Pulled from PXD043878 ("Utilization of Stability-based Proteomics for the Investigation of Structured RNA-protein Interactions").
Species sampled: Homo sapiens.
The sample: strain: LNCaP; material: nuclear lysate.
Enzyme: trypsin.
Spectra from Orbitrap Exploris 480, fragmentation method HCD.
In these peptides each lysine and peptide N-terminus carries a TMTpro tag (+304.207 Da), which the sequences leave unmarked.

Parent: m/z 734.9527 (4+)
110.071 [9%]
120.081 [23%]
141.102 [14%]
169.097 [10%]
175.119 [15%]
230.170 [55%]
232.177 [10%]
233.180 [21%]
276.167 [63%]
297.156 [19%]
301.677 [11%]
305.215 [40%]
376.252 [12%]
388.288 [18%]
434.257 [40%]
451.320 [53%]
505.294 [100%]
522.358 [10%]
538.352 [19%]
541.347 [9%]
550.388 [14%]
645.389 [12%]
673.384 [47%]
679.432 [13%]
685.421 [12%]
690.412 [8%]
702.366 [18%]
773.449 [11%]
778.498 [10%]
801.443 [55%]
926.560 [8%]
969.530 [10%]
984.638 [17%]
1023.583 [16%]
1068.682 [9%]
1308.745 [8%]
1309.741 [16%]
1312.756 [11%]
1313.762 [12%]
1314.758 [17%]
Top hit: EAPAQPAPEKVKVEVK (confident)
Formula: C109[13C]28H230N24[15N]8O36
Theoretical neutral mass: 2935.7853 Da
Precursor mass error: -1.2 ppm
Explained intensity: 55%
Backbone bonds with an ion: 9 of 15
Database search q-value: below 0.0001
Protein match: Splicing factor 3A subunit 2 (SF3A2, Q15428)
Protein positions: 92-107
Protein's organism: Homo sapiens
Order taken from the database: P3-A4, P6-A7, P8-K12
Assignments:
451.320,y1
550.388,y2
679.432,y3
778.498,y4
984.638,y9^2
1068.682,y11^2
434.257,b1
505.294,b2
673.384,b4
801.443,b5
969.530,b7
645.389,a4
773.449,a5
141.102,int. AP-28
169.097,int. AP
297.156,int. PAQ
926.560,int. PAPEKV
305.215,intact tag